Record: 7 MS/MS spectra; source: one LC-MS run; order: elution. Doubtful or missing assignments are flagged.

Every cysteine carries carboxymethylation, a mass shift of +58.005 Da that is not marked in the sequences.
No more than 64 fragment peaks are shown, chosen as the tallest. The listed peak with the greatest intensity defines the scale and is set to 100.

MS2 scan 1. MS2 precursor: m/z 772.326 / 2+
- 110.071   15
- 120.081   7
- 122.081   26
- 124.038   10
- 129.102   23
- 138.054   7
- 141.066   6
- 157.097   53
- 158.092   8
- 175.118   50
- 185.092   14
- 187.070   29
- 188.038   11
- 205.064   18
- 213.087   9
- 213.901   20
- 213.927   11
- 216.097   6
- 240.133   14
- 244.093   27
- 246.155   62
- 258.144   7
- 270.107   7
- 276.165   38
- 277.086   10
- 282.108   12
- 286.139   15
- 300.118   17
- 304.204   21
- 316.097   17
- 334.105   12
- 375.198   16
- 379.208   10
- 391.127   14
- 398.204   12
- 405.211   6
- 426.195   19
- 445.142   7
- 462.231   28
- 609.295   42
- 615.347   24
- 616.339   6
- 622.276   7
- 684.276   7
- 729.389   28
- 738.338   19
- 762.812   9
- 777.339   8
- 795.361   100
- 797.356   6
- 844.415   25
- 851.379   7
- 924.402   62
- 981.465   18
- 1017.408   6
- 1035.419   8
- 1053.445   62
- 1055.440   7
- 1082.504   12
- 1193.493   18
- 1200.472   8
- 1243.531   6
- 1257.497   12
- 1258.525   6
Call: SPDCTHDNPLETR at M+1
Match confidence: 99%
Other possibilities: nothing close
Peaks accounted for: 175.118 y1 | 276.165 y2 | 405.211 y3 | 615.347 y5 | 729.389 y6 | 844.415 y7 | 981.465 y8 | 1082.504 y9 | 1243.531 y10 | 622.276 y10++ | 185.092 b2 | 300.118 b3 | 158.092 y1-NH3 | 282.108 b3-H2O | 157.097 a2 | 762.812 parent-H2O++ | 110.071 immonium H

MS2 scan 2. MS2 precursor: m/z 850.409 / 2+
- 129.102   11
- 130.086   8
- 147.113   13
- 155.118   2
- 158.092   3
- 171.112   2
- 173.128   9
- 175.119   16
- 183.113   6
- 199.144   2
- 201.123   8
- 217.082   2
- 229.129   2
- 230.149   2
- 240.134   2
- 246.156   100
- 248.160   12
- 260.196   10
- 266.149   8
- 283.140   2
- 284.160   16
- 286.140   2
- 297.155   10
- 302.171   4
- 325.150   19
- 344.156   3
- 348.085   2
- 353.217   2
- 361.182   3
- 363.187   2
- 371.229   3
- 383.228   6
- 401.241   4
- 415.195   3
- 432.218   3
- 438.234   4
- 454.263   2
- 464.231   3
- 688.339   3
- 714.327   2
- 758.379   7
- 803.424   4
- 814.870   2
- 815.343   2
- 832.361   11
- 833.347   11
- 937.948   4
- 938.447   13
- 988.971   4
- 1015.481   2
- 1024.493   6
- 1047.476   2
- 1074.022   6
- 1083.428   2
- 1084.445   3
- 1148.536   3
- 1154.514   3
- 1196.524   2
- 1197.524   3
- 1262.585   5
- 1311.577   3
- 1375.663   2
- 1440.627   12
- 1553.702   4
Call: AN[-17.0265]GVLNTEDREEEIK
Match confidence: 70%
Other possibilities: nothing close
Peaks accounted for: 147.113 y1 | 260.196 y2 | 803.424 y6 | 1148.536 y9 | 1262.585 y10 | 1375.663 y11 | 688.339 y11++ | 325.150 b4 | 438.234 b5 | 1311.577 b12 | 1440.627 b13 | 1553.702 b14 | 129.102 y1-H2O | 130.086 y1-NH3 | 371.229 y3-H2O | 297.155 a4 | 415.195 internal REE

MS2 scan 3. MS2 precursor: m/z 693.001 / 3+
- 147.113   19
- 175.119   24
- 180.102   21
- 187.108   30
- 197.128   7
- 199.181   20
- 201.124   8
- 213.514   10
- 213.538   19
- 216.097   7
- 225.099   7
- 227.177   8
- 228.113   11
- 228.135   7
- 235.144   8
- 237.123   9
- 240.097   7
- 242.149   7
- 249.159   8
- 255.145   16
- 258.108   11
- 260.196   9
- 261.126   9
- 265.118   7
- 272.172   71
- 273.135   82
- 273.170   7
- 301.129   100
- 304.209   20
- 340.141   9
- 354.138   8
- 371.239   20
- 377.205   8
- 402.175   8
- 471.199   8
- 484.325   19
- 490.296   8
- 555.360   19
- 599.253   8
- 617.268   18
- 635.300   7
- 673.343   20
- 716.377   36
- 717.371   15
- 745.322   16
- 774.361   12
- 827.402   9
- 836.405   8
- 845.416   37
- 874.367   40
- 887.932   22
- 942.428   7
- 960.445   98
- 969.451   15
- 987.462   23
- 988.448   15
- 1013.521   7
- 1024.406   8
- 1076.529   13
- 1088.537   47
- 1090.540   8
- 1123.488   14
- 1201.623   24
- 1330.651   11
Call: HYTSQQELKDECALVPR at M+2
Match confidence: 99%
Other possibilities: nothing close
Peaks accounted for: 175.119 y1 | 272.172 y2 | 371.239 y3 | 484.325 y4 | 555.360 y5 | 716.377 y6 | 845.416 y7 | 960.445 y8 | 1088.537 y9 | 1201.623 y10 | 1330.651 y11 | 887.932 y15++ | 969.451 y16++ | 301.129 b2 | 402.175 b3 | 617.268 b5 | 745.322 b6 | 874.367 b7 | 987.462 b8 | 255.145 y2-NH3 | 827.402 y7-H2O | 942.428 y8-H2O | 471.199 b4-H2O | 599.253 b5-H2O | 273.135 a2 | 197.128 internal VP | 216.097 internal SQ | 237.123 internal YT-CO | 240.097 internal QE-H2O | 258.108 internal QE | 265.118 internal YT

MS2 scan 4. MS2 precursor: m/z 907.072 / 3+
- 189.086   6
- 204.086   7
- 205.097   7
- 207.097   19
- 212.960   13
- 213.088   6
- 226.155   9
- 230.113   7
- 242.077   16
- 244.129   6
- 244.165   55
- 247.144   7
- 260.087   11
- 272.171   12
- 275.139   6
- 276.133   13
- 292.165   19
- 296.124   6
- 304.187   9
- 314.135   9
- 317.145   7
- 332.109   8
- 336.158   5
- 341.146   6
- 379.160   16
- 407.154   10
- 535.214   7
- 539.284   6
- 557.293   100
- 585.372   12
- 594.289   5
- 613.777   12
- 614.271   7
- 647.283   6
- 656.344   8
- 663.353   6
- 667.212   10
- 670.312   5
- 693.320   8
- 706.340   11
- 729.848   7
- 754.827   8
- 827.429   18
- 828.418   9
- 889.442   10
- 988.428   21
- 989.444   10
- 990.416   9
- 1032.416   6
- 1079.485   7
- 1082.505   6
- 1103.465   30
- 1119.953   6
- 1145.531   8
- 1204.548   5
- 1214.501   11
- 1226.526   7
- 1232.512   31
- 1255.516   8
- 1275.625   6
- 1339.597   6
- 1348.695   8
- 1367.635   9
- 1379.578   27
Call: YKDSAQKEEM[+15.9949]IFEDCGNVPSEPK at M+1
Match confidence: 99%
Other possibilities: nothing close
Peaks accounted for: 244.165 y2 | 557.293 y5 | 827.429 y8 | 988.428 y9 | 1103.465 y10 | 1232.512 y11 | 1379.578 y12 | 292.165 b2 | 693.320 b6 | 1226.526 b10 | 613.777 b10++ | 670.312 b11++ | 226.155 y2-H2O | 539.284 y5-H2O | 1214.501 y11-H2O | 275.139 b2-NH3 | 1275.625 b11-CH4SO | 244.129 internal KD | 296.124 internal PSE-H2O | 314.135 internal PSE

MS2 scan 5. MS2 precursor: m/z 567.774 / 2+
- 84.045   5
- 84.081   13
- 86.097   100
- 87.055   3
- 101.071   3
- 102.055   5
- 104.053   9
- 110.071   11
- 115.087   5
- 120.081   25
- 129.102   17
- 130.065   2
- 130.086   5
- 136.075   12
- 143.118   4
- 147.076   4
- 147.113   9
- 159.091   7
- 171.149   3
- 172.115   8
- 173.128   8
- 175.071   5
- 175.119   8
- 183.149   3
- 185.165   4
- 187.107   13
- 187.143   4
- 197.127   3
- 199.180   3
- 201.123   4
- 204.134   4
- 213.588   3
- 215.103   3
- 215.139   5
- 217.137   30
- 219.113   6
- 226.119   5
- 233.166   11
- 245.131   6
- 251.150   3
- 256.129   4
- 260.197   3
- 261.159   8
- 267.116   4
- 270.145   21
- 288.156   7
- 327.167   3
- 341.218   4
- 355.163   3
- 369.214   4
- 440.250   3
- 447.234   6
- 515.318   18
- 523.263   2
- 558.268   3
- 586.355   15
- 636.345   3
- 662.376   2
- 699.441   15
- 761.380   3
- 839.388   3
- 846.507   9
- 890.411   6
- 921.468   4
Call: MIEWQGWGK
Match confidence: 90%
Other possibilities: nothing close
Peaks accounted for: 147.113 y1 | 204.134 y2 | 447.234 y4 | 890.411 y7 | 245.131 b2 | 129.102 y1-H2O | 130.086 y1-NH3 | 187.107 y2-NH3 | 558.268 y5-NH3 | 217.137 a2 | 84.045 immonium E-H2O | 84.081 immonium K-NH3 | 86.097 immonium L/I | 101.071 immonium Q | 102.055 immonium E | 104.053 immonium M | 159.091 immonium W

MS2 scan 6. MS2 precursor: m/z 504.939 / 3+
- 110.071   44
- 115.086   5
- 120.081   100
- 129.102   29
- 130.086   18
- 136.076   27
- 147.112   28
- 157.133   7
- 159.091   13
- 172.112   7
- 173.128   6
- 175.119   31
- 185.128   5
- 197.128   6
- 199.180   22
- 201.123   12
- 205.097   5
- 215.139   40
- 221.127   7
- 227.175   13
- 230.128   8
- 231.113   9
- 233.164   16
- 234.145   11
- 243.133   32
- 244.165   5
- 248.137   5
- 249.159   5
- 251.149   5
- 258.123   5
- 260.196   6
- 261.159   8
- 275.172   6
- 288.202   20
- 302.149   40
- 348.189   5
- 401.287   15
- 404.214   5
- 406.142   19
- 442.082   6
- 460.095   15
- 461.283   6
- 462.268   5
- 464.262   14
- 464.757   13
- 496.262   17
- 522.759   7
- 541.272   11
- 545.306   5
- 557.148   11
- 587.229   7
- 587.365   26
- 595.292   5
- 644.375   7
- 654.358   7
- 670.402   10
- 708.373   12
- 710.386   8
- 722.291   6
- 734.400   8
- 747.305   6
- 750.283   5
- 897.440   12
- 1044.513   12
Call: LELLFDQLHEGAK
Match confidence: 99%
Other possibilities: nothing close
Peaks accounted for: 147.112 y1 | 275.172 y3 | 404.214 y4 | 541.272 y5 | 654.358 y6 | 897.440 y8 | 1044.513 y9 | 522.759 y9++ | 243.133 b2 | 129.102 y1-H2O | 130.086 y1-NH3 | 201.123 y2-NH3 | 215.139 a2 | 110.071 immonium H | 120.081 immonium F

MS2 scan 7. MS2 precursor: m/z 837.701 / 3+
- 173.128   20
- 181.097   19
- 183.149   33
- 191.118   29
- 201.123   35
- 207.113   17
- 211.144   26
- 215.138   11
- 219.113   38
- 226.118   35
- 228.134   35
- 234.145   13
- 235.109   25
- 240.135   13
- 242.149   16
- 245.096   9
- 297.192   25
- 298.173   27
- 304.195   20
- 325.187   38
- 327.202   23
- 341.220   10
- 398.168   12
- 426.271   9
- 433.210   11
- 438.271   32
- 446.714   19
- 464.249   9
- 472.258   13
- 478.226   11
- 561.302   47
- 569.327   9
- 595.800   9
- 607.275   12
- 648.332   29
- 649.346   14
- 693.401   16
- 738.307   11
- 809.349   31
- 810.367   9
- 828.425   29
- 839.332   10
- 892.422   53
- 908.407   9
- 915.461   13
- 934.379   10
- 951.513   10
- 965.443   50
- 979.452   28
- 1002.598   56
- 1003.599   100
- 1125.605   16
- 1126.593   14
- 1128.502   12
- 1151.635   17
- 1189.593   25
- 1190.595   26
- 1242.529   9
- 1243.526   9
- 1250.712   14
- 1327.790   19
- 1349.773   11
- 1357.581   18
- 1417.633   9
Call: YAYFN[+0.9840]GCSSPTAPLSPM[+15.9949]SPPGYK at M+1
Match confidence: 85%
Other possibilities: nothing close
Peaks accounted for: 464.249 y4 | 561.302 y5 | 648.332 y6 | 892.422 y8 | 446.714 y8++ | 979.452 y9 | 1189.593 y11 | 235.109 b2 | 398.168 b3 | 828.425 y8-CH4SO | 207.113 a2 | 1190.595 y11 iso1

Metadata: Species in the dataset: Callithrix jacchus and Mus musculus. The study tracks how the protein composition of the postsynaptic density changes during brain development in mice (2 to 12 weeks) and common marmosets (0 to 24 months) using label-free proteomics of purified postsynaptic density fractions. This dataset holds a single marmoset brain run, so it supports no within-dataset comparison. Experimental condition: health: normal; time: adult; extract: postsynaptic density fraction. Proteins were proteolysed with trypsin. Fragment spectra were generated by HCD and measured on Q Exactive HF-X.